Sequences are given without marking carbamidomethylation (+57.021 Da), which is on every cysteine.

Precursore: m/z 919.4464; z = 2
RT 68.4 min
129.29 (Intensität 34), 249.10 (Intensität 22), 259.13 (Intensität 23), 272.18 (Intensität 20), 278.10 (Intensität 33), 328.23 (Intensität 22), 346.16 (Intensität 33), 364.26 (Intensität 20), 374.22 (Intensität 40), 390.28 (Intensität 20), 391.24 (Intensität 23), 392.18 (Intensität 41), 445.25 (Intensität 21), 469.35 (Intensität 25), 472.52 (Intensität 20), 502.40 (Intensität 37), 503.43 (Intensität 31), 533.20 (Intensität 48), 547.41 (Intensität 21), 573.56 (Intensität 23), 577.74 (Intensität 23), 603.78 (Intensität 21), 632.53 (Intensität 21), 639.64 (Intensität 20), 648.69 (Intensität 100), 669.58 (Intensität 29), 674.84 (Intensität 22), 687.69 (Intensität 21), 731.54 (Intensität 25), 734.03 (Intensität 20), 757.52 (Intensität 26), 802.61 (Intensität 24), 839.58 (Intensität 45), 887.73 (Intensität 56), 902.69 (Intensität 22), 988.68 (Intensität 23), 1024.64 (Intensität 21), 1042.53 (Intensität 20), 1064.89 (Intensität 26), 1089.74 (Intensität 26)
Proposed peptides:
1. EFDVNSGTGEAVVDLSAK - 99%
PTMs: none
Elemental formula: C78H124N20O31
Calculated monoisotopic mass: 1836.8741 Da
Share of listed intensity explained: 30%
Neutral mass: 1836.878 Da
Annotation: 129.29 = y1-H2O+, 249.10 = a2+, 259.13 = b2-H2O+, 364.26 = a3+, 374.22 = b3-H2O+, 392.18 = b3+, 533.20 = y5+, 632.53 = y6+, 731.54 = y7+, 802.61 = y8+, 988.68 = y10+, 1089.74 = y11+

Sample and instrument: Species of origin: Methylorubrum extorquens PA1. The sample: strain: PA1; material: bacterial cells. The proteins were cleaved with trypsin. The fragmentation method was HCD, and the measurements were made on Orbitrap Fusion. Low-resolution MS/MS; allow 0.5 m/z on fragment masses.